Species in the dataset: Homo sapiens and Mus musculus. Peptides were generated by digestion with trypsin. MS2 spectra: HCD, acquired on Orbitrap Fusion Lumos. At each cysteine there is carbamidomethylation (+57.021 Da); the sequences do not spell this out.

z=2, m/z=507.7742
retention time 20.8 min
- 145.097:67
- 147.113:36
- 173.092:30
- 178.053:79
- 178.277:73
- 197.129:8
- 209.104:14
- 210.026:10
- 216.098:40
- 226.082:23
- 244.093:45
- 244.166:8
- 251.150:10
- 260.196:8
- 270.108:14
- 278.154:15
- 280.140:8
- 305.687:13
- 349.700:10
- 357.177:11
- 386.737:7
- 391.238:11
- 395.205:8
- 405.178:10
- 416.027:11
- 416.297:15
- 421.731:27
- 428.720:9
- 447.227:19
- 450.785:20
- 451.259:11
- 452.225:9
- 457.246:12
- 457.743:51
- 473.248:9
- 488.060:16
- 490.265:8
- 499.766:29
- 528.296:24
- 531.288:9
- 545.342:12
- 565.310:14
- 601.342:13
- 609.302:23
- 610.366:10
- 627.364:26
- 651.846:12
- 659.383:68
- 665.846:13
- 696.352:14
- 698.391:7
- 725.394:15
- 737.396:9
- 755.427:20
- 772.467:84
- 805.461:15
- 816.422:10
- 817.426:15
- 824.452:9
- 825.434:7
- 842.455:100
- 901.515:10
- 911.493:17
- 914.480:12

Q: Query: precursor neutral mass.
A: In daltons, 1013.534, from (m/z − 1.00728) × 2.

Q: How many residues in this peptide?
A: 9 amino acid residues.

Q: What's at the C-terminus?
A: Residue: lysine (K).

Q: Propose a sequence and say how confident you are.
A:
- TASQVHLMK, probability 99%

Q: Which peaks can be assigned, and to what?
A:
m/z 147.113: y1
m/z 278.154: y2
m/z 391.238: y3
m/z 528.296: y4
m/z 627.364: y5
m/z 755.427: y6
m/z 842.455: y7
m/z 421.731: y7²⁺
m/z 457.246: y8²⁺
m/z 173.092: b2
m/z 737.396: b7
m/z 824.452: y7-H2O
m/z 825.434: y7-NH3
m/z 145.097: a2
m/z 452.225: SQVH internal

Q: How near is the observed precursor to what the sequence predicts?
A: m/z (calc) = 507.7737; error = +1.0 ppm.

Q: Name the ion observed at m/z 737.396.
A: m/z 737.396 is due to b7, that is, the first 7 residues (TASQVHL), charge 1+.

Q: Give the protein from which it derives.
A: DmX-like protein 1 (DMXL1, Q9Y485, Homo sapiens), residues 167 to 175; number of other genes with the same peptide: 1.